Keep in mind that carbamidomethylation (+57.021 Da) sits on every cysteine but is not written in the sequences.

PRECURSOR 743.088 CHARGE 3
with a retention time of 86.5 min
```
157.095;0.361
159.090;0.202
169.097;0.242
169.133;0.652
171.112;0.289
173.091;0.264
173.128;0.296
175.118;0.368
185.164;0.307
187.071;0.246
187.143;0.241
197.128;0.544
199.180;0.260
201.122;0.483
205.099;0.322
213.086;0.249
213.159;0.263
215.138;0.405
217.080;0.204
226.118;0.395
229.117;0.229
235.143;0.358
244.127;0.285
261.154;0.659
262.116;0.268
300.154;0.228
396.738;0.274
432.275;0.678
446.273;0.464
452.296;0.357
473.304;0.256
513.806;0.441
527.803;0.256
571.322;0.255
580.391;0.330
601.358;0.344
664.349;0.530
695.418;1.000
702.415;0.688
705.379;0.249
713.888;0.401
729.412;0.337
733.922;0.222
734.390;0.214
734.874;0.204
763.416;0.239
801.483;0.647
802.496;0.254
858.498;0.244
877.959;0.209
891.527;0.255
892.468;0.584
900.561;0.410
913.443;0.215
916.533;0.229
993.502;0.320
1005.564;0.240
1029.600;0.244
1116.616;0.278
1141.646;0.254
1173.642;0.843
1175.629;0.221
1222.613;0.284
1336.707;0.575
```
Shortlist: {"RPVVKDPVYGSEVVTQLVNK": "99%"}
Mods: none; Intensity explained: 57%; Cleavages seen: 14 of 19; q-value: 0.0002; Order not shown by the fragments: R1-V4, L17-V18, N19-K20
Ions assigned: {"261.154": "y2", "473.304": "y4", "601.358": "y5", "702.415": "y6", "801.483": "y7", "900.561": "y8", "1029.600": "y9", "1116.616": "y10", "1173.642": "y11", "1336.707": "y12", "452.296": "b4", "580.391": "b5", "695.418": "b6", "396.738": "b7^2+", "891.527": "b8", "446.273": "b8^2+", "527.803": "b9^2+", "664.349": "b12^2+", "713.888": "b13^2+", "763.416": "b14^2+", "877.959": "b16^2+", "244.127": "y2-17", "705.379": "b13-17^2+", "169.133": "PV-28 internal", "173.128": "VT-28 internal", "185.164": "LV-28 internal", "197.128": "PV internal", "201.122": "VT internal", "213.086": "DP internal", "213.159": "LV internal", "217.080": "SE internal", "229.117": "EV internal"}

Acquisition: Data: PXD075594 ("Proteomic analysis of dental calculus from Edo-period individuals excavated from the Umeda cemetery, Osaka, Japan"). The enzyme used for digestion was trypsin. Instrument: Q Exactive Plus (fragmentation by HCD).